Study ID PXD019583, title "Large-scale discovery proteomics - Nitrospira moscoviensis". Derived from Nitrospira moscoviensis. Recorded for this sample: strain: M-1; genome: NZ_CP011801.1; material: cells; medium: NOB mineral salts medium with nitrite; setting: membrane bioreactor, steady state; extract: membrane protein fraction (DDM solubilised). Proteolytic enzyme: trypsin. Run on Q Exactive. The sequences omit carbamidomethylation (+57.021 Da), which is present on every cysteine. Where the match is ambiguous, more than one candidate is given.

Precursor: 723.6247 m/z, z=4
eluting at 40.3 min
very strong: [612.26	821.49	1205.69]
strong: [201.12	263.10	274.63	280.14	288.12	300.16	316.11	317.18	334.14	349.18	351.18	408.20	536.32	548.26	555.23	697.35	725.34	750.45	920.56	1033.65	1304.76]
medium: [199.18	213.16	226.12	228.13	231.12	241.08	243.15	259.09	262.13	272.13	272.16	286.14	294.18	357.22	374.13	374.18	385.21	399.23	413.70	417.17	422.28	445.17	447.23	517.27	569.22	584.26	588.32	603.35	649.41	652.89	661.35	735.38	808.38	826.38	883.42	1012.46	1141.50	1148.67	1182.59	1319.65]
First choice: AAHAGM(+15.99)GITGEEFDALVGDLVATLNKFK - near certain, 99%
Modifications: oxidation on M6
Elemental formula: C128H203N33O41S
Calculated monoisotopic mass: 2890.4535 Da
Precursor error: +5.6 ppm
Neutral mass: 2890.470 Da
Peaks accounted for:
- 213.16: int. LV
- 228.13: int. LN
- 241.08: int. EE-H2O
- 243.15: int. NK
- 259.09: int. EE
- 262.13: b3-H2O
- 263.10: int. FD
- 272.13: int. VGD
- 272.16: int. GIT
- 280.14: b3
- 286.14: int. GDL
- 288.12: int. TGE
- 294.18: y2
- 300.16: int. DAL
- 316.11: int. GEE
- 334.14: int. FDA
- 351.18: b4
- 385.21: int. LVGD
- 399.23: int. DALV
- 408.20: b5
- 413.70: b9++
- 417.17: int. TGEE
- 422.28: y3
- 447.23: int. FDAL
- 536.32: y4
- 548.26: b7-CH4SO
- 555.23: b6
- 584.26: a7
- 603.35: y11++
- 612.26: b7
- 649.41: y5
- 652.89: y12++
- 661.35: b8-CH4SO
- 697.35: a8
- 725.34: b8
- 750.45: y6
- 808.38: b9-H2O
- 821.49: y7
- 826.38: b9
- 883.42: b10
- 920.56: y8
- 1012.46: b11
- 1033.65: y9
- 1141.50: b12
- 1148.67: y10
- 1205.69: y11
- 1304.76: y12